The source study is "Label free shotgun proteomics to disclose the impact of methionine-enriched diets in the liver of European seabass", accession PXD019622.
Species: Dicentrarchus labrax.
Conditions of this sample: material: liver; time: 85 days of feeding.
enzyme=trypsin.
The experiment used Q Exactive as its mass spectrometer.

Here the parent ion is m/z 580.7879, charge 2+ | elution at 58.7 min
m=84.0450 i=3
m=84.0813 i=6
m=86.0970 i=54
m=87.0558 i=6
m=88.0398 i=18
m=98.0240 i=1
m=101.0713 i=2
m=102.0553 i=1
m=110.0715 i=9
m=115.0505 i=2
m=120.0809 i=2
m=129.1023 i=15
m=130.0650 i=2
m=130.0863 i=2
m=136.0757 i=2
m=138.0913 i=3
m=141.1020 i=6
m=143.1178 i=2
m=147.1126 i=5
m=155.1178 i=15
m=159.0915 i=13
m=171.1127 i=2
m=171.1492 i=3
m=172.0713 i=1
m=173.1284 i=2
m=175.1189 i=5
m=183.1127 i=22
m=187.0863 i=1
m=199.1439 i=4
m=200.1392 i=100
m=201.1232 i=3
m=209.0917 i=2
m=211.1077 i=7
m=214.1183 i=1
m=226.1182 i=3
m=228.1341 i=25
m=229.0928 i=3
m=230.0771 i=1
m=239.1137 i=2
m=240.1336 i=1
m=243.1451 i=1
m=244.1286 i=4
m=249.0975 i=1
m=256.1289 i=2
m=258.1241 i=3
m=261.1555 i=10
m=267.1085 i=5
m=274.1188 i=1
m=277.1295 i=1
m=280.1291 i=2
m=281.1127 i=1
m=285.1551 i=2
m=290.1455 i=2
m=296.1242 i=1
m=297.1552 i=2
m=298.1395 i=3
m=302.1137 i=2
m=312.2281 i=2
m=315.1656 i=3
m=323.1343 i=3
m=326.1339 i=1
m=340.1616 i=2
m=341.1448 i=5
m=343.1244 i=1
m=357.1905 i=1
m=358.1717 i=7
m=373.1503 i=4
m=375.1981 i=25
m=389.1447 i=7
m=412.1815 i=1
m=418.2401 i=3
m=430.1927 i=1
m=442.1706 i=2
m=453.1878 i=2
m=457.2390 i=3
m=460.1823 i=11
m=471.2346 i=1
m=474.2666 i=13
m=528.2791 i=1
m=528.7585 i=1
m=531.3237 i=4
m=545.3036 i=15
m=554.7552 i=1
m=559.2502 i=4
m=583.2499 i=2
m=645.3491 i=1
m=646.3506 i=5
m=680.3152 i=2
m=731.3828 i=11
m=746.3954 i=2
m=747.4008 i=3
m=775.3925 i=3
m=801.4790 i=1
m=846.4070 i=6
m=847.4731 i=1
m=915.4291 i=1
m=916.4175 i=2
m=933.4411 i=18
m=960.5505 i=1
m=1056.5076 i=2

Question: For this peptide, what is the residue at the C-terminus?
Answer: Lysine, written K.

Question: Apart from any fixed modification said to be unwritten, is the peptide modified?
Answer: Nope.

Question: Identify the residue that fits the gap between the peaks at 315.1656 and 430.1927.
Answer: Spacing 115.0271 -> aspartate (D), residue mass 115.0269.

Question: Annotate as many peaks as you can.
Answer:
147.11 y1+ +K
261.16 y2+ +N
375.20 y3+ +N
474.27 y4+ +V
545.30 y5+ +A
731.38 y6+ +W
846.41 y7+ +D
933.44 y8+ +S
228.13 b2+ +NL
315.17 b3+ +S
430.19 b4+ +D
129.10 y1-H2O+
130.09 y1-NH3+
243.15 y2-H2O+
244.13 y2-NH3+
357.19 y3-H2O+
358.17 y3-NH3+
457.24 y4-NH3+
528.28 y5-NH3+
915.43 y8-H2O+
916.42 y8-NH3+
211.11 b2-NH3+
297.16 b3-H2O+
298.14 b3-NH3+
412.18 b4-H2O+
87.06 a1+
200.14 a2+
143.12 internal-AV-CO
171.11 internal-AV
173.13 internal-LS-CO
183.11 internal-LS-H2O
201.12 internal-LS
214.12 internal-VN
229.09 internal-NN
258.12 internal-WA
274.12 internal-DW-CO
285.16 internal-AVN
302.11 internal-DW
373.15 internal-DWA
389.14 internal-SDW
460.18 internal-SDWA
471.23 internal-WAVN
84.08 immonium K-NH3
86.10 immonium L/I
88.04 immonium D
159.09 immonium W

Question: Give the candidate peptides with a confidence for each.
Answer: NLSDWAVNNK
Certainty: confident
Probable second peptide in the scan: HEWQVNGLEDLKDR [z=3] - y1+ 175.12, b2+ 267.11, y2+ 290.15, y3+ 418.24, b3+ 453.19, y4+ 531.32, y5+ 646.35, b5+ 680.32, y6+ 775.39